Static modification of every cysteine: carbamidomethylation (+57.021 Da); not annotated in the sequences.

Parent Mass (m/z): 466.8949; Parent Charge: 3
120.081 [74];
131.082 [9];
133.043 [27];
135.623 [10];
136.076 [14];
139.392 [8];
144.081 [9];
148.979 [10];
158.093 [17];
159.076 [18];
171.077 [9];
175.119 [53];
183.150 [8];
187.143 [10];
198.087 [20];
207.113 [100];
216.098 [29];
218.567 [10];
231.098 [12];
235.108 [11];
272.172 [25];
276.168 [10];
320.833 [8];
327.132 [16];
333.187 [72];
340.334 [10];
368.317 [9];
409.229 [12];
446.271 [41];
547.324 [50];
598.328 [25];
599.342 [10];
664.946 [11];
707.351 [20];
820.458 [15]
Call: SFNTELCTLGTR
Match probability: 0.99
Precursor error: +1.4 ppm
Intensity explained: 71%
Bonds covered: 7 of 11
Residues whose order the peaks leave open: S1-F2, N3-L6
Ions assigned: 120.081: F immonium, 131.082: int(GT-CO), 133.043: C(cam) immonium, 158.093: y1-NH3, 159.076: int(GT), 175.119: y1, 198.087: int(NT-H2O), 207.113: a2, 216.098: int(NT), 231.098: int(TE), 235.108: b2, 276.168: y2, 333.187: y3, 446.271: y4, 547.324: y5, 707.351: y6

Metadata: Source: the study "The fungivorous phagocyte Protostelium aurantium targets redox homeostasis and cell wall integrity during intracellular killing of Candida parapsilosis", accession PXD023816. Species listed for the study: Lodderomyces parapsilosis and Planoprotostelium fungivorum. Sample details: material: amoeba trophozoite cytoplasmic granules; medium: 2 mM phosphate buffer with Candida parapsilosis as food; extract: 2% acetic acid extract of membrane pellet, 10 kDa concentrated. Enzyme used for proteolysis: trypsin. Acquired on Q Exactive HF.